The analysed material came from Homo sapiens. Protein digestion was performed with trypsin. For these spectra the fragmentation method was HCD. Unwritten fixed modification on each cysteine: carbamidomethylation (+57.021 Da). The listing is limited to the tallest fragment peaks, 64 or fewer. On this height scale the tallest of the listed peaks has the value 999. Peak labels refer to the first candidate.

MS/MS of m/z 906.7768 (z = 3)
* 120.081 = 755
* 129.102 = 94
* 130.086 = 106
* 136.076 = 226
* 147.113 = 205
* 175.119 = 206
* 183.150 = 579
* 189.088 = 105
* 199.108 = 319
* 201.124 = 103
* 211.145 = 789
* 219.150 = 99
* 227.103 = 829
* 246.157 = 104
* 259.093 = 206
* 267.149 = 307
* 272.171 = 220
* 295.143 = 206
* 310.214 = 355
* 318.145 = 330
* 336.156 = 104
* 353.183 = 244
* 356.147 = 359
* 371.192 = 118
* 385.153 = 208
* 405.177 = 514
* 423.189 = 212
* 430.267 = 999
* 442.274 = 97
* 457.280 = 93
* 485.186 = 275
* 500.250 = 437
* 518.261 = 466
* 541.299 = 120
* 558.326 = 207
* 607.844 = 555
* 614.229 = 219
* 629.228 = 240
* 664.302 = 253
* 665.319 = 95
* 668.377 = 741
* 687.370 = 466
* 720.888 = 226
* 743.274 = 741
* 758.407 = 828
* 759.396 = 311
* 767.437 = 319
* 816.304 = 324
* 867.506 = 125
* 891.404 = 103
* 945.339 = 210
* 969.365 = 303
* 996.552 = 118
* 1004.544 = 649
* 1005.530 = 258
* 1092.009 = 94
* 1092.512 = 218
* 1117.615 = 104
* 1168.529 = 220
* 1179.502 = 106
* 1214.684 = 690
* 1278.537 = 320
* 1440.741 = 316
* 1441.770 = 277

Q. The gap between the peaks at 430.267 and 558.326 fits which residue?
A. With a residue mass of 128.059, glutamine (Q) matches the gap of 128.059.

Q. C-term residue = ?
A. Lysine, written K.

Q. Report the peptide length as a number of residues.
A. Length: 24 residues.

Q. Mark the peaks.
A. y(1) 147.113, y(4) 430.267, y(5) 558.326, y(6) 687.370, y(7) 758.407, y(9) 1004.544, y(11) 1214.684, y(11)²⁺ 607.844, y(13)²⁺ 720.888, b(2) 189.088, b(3) 336.156, b(4) 423.189, b(8) 891.404, b(11) 1278.537, y(1)-H2O 129.102, y(1)-NH3 130.086, y(5)-NH3 541.299, y(7)-NH3²⁺ 371.192, b(3)-H2O 318.145, b(4)-H2O 405.177, b(5)-H2O 518.261, internal LP-CO 183.150, internal PE-CO 199.108, internal SL 201.124, internal LP 211.145, internal PE 227.103, internal EE 259.093, internal PLV 310.214, internal PEE 356.147, internal PLVF 457.280, internal PEEE 485.186, internal PEEEE 614.229, internal PEEEEE 743.274, F immonium 120.081

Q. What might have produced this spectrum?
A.
1) STFSLPEEEEEPEPLVFAEQPSVK - 0.99

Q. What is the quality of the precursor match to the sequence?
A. A theoretical m/z of 906.7726 puts the error at +4.6 ppm.